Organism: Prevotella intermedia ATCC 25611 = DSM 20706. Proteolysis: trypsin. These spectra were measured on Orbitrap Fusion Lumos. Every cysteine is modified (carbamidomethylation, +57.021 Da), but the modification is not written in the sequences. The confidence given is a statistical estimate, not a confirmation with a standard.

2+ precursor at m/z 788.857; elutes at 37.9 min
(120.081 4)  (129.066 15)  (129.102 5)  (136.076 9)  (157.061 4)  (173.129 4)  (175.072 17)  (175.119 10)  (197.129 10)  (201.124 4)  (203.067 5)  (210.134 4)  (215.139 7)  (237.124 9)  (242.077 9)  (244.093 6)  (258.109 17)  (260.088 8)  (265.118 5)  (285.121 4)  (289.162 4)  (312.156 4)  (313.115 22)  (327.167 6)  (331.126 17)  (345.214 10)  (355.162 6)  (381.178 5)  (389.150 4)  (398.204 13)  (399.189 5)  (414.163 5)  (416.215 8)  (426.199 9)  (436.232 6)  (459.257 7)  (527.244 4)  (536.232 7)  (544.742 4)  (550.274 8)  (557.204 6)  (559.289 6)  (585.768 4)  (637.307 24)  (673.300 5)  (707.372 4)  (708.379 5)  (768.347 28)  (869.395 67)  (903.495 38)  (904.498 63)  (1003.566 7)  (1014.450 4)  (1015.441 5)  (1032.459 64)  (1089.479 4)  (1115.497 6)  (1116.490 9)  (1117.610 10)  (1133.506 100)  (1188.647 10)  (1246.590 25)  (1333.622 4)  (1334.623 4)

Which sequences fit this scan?
AGN[Deamidated]SITYTMSNFNR, 0.99

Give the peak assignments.
175.119: y1+ +R, 289.162: y2+ +N, 436.232: y3+ +F, 550.274: y4+ +N, 637.307: y5+ +S, 768.347: y6+ +M, 869.395: y7+ +T, 1032.459: y8+ +Y, 1133.506: y9+ +T, 1246.590: y10+ +I, 1333.622: y11+ +S, 129.066: b2+ +AG, 244.093: b3+ +N[Deamidated], 331.126: b4+ +S, 1014.450: y8-H2O+, 1015.441: y8-NH3+, 1115.497: y9-H2O+, 1116.490: y9-NH3+, 313.115: b4-H2O+, 426.199: b5-H2O+, 527.244: b6-H2O+, 173.129: int. SI-CO, 175.072: int. N[Deamidated]S-CO, 197.129: int. IT-H2O, 201.124: int. SI, 203.067: int. N[Deamidated]S, 215.139: int. IT, 237.124: int. TY-CO, 242.077: int. GN[Deamidated]S-H2O, 260.088: int. GN[Deamidated]S, 265.118: int. TY, 120.081: F immonium, 136.076: Y immonium, 1334.623: y11+ M+1

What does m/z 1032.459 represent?
m/z: 1032.459 | Ion: y8+ | Description: the last 8 residues (YTMSNFNR), charge 1+

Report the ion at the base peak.
Peak at m/z 1133.506, assigned y9+: the last 9 residues (TYTMSNFNR), charge 1+.

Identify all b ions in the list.
b2, b3 and b4.